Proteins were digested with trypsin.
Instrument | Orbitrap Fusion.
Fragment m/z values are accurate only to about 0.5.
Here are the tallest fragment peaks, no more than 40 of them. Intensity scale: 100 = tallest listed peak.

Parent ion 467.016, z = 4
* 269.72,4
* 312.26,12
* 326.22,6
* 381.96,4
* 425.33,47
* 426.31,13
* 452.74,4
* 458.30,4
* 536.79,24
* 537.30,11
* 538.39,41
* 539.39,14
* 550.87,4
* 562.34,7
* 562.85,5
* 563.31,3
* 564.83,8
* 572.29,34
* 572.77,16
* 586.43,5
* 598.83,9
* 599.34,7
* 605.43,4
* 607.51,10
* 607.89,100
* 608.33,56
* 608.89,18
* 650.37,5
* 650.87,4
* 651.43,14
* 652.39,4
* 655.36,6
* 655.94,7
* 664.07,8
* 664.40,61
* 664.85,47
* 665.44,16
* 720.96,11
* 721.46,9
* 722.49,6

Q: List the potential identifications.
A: (+304.21)-VGSGHSNEAALILHR, 99%

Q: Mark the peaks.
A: 312.26 is y2, 425.33 is y3, 538.39 is y4, 269.72 is y4^2, 651.43 is y5, 562.34 is y10^2, 605.43 is b4, 536.79 is b8^2, 572.29 is b9^2, 607.89 is b10^2, 664.40 is b11^2, 720.96 is b12^2, 598.83 is b10-18^2, 426.31 is y3 13C, 539.39 is y4 13C, 652.39 is y5 13C

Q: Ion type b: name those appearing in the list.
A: b4, b8, b9, b10, b11 and b12.

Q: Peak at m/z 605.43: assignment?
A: mz=605.43; ion=b4; description=the first 4 residues (VGSG), charge 1+

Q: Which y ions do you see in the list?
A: y2, y3, y4, y5 and y10.

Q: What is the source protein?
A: Alpha-mannosidase (MAN2A1, H9EVC7), residues 1058 to 1072; number of other genes with the same peptide: 1.